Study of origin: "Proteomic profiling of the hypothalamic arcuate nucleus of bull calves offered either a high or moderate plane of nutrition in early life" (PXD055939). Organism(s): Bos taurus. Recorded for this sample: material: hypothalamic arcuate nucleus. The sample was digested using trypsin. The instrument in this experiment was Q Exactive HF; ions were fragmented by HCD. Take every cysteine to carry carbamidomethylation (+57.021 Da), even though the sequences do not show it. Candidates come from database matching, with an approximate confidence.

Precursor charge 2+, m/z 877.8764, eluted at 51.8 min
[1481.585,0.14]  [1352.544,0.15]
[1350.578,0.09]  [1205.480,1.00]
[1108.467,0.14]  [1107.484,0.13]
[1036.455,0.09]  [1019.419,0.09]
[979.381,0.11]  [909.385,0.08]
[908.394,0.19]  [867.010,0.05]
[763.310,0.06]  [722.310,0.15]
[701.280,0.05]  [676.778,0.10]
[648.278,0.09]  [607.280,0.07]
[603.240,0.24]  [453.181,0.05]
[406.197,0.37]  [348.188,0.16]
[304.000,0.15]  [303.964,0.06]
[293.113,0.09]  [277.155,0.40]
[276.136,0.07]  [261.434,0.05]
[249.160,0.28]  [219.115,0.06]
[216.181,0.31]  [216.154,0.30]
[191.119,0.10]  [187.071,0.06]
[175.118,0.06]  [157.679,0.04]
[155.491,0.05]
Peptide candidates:
1) AFGEDQAQWDCVNSK, 0.99
Mods: only the fixed ones
Formula: C74H107N21O27S
Theoretical neutral mass: 1753.7366 Da
Bond coverage: 9 of 14
Source protein: Copine-7 (CPNE7, F1MZS0)
Organism: Bos taurus
Ions assigned: 908.394 y7+ | 348.188 y3+ | 722.310 y6+ | 1107.484 y9+ | 191.119 a2+ | 1036.455 y8+ | 1350.578 y11+ | 1019.419 y8-NH3+ | 276.136 b3+ | 607.280 y5+ | 219.115 b2+ | 701.280 b7-H2O+